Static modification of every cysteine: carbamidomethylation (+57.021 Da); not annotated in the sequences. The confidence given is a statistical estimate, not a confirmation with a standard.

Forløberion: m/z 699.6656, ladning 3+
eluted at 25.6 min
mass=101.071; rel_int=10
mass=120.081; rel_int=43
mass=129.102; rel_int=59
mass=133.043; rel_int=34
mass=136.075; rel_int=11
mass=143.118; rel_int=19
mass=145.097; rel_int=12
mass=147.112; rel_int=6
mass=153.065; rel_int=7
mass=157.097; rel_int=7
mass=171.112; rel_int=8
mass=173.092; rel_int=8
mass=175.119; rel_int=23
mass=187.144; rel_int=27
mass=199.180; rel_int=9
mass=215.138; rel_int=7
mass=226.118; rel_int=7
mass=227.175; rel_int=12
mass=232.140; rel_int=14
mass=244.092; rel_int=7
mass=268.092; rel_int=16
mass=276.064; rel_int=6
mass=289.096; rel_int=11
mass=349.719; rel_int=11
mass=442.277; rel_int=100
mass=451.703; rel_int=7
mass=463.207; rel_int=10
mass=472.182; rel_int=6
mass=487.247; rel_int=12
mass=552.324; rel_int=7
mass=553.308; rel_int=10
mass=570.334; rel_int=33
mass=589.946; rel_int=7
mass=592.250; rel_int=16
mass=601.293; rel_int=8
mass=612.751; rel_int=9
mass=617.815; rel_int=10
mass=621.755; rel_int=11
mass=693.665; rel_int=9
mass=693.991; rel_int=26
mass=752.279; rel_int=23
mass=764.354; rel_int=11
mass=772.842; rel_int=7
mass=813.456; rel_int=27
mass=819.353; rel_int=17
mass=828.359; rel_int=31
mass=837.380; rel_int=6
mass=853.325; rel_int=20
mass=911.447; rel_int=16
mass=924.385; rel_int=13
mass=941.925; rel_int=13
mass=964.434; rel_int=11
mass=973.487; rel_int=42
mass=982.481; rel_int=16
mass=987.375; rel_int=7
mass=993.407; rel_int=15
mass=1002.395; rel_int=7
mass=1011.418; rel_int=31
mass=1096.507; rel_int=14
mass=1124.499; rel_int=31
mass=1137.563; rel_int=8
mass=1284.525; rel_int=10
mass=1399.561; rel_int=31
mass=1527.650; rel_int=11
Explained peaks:
ion	m/z
y1 +R	175.12
y2 +G	232.14
y4 +PI	442.28
y5 +Q	570.33
y6²⁺ +K	349.72
y7 +D	813.46
y8 +C	973.49
y8²⁺	487.25
y14³⁺	589.95
y15²⁺ +D	941.93
b2 +TI	215.14
b5 +DRD	601.29
b6 +Y	764.35
b7 +C	924.39
b8 +S	1011.42
b9 +L	1124.50
b10 +C	1284.53
b11 +D	1399.56
b12 +K	1527.65
b13²⁺ +Q	828.36
y5-NH3	553.31
b8-H2O	993.41
b13-H2O²⁺	819.35
a2	187.14
a9	1096.51
p-H2O³⁺	693.67
p-NH3³⁺	693.99
internal-IG-CO	143.12
internal-IG	171.11
internal-QP	226.12
internal-CD	276.06
Imm-Q	101.07
Imm-C(cam)	133.04
Imm-Y	136.08
Match: TIDRDYCSLCDKQPIGR, 99%
Modified residues: only the fixed ones | Chemical formula: C86H141N27O30S2 | Calculated mass: 2095.9779 Da | Precursor error: -1.4 ppm | Explained intensity: 63% | Backbone bonds with an ion: 13 of 16 | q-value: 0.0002

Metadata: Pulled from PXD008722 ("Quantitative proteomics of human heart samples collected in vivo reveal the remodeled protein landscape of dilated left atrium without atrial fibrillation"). Taxonomy: Homo sapiens. Sample details: material: right atrium biopsy; clinical group: mitral valve regurgitation; fraction: 8. Proteolysis: trypsin. The instrument in this experiment was Q Exactive; ions were fragmented by HCD.